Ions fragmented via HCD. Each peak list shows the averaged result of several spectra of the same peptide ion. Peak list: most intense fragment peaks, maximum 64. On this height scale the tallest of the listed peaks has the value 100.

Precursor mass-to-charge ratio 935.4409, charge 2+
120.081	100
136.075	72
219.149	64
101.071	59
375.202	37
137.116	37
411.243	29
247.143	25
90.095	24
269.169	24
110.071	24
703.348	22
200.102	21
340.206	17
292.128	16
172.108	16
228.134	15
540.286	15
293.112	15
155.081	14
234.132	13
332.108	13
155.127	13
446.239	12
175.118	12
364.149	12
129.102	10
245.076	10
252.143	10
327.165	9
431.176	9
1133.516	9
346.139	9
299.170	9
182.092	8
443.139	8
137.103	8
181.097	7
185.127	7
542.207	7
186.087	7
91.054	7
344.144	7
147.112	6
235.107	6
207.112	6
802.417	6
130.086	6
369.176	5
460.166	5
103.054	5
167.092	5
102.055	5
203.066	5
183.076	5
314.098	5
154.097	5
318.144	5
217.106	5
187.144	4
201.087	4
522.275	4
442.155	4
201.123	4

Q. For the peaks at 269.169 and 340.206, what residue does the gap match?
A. The match is alanine (A): gap 71.037, residue mass 71.037.

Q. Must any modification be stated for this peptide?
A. Yes - a heavy SILAC label on K16.

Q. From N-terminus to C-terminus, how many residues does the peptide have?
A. 16 amino acid residues.

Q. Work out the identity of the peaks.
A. imm(Q) = 101.071, imm(E) = 102.055, imm(F) = 120.081, imm(Y) = 136.075, y1-H2O = 137.116, y1 = 155.127, QA-CO internal = 172.108, EA-H2O internal = 183.076, AN internal = 186.087, QA internal = 200.102, EA internal = 201.087, SD internal = 203.066, AY-CO internal = 207.112, a2 = 219.149, VQ internal = 228.134, AY internal = 235.107, DE internal = 245.076, b2 = 247.143, y2-NH3 = 252.143, y2 = 269.169, YQ internal = 292.128, YE internal = 293.112, VQA internal = 299.170, SDE-H2O internal = 314.098, SDE internal = 332.108, y3 = 340.206, DEV internal = 344.144, YEA-H2O internal = 346.139, YEA internal = 364.149, b3 = 375.202, y4 = 411.243, SDEV internal = 431.176, b4 = 446.239, QSDE internal = 460.166, y5-H2O = 522.275, y5 = 540.286, y6 = 703.348, y7 = 802.417, y10 = 1133.516

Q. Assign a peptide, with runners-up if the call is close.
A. FVQAYQSDEVYEAANK[Label:13C(6)15N(2)] (prob. 99%)

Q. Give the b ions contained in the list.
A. b2, b3 and b4.